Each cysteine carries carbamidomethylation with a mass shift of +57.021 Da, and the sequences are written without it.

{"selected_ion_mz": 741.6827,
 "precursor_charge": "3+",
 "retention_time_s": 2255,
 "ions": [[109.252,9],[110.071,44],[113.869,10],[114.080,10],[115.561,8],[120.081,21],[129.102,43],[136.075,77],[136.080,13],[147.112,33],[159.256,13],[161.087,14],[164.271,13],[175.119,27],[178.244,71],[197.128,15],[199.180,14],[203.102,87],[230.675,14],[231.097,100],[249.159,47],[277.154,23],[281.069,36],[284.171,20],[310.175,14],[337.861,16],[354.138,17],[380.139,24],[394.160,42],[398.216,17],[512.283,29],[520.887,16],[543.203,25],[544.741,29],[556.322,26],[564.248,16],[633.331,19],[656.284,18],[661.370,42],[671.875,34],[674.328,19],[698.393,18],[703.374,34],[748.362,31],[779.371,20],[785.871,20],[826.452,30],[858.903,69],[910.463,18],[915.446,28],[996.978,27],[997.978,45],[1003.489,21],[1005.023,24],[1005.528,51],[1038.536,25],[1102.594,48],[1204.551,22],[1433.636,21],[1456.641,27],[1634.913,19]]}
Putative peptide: TEYIFIDHNDNIDSVYHK - near certain
Molecular formula: C100H143N25O33; Precursor error: -0.8 ppm; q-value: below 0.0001; Source protein: Endolytic murein transglycosylase (mltG, A0A2G8ICC4); Position in protein: 42-59; Precursor neutral mass: 2222.026 Da; Order taken from the database: T1-E2, F5-I6, D7-H8, N9-I12, S14-Y16
Explained peaks: 147.11 [y1] | 284.17 [y2] | 633.33 [y5] | 748.36 [y6] | 1204.55 [y10] | 1456.64 [y12] | 858.90 [y14^2] | 915.45 [y15^2] | 996.98 [y16^2] | 231.10 [b2] | 394.16 [b3] | 129.10 [y1-H2O] | 203.10 [a2] | 110.07 [imm(H)] | 120.08 [imm(F)] | 136.08 [imm(Y)]

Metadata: Taxonomy: Prevotella intermedia ATCC 25611 = DSM 20706. Sample conditions: strain: ATCC 25611. Digestion protease: trypsin. Instrument = Orbitrap Fusion Lumos.